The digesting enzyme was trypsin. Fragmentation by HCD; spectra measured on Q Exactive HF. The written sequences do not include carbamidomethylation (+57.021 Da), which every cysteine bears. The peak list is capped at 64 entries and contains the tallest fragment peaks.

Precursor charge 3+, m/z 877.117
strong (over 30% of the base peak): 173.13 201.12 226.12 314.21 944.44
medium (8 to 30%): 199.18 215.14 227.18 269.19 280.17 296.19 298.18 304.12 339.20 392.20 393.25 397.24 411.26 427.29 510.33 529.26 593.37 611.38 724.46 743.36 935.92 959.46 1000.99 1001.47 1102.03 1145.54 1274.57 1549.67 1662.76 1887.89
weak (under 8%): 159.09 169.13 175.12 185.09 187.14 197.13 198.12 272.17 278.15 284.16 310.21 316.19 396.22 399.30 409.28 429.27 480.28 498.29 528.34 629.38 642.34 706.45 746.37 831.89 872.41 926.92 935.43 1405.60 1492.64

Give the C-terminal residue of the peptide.
K (lysine).

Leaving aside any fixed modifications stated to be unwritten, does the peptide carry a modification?
The answer is no.

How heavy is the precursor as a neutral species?
The expression (m/z − 1.00728) × 3 evaluates to 2628.329 Da.

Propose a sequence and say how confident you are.
SLLLTTIPQIGSMEWSETLHNMK
Chance of being right: 99%

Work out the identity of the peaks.
y_2 278.15 | y_3 392.20 | y_4 529.26 | y_5 642.34 | y_8 959.46 | y_9 1145.54 | y_10 1274.57 | y_12 1492.64 | y_13 1549.67 | y_14 1662.76 | y_14^2+ 831.89 | y_16 1887.89 | y_16^2+ 944.44 | y_17^2+ 1000.99 | y_19^2+ 1102.03 | b_2 201.12 | b_3 314.21 | b_4 427.29 | b_5 528.34 | b_6 629.38 | y_16-H2O^2+ 935.43 | y_16-NH3^2+ 935.92 | b_3-H2O 296.19 | b_4-H2O 409.28 | b_5-H2O 510.33 | b_6-H2O 611.38 | b_7-H2O 724.46 | a_2 173.13 | a_4 399.30 | int(LT-CO) 187.14 | int(LT-H2O) 197.13 | int(PQ-CO) 198.12 | int(LL-CO) 199.18 | int(LT) 215.14 | int(PQ) 226.12 | int(LL) 227.18 | int(LTT-H2O) 298.18 | int(LTT) 316.19 | int(IPQ) 339.20 | int(PQIG) 396.22 | int(LLTT) 429.27 | imm. W 159.09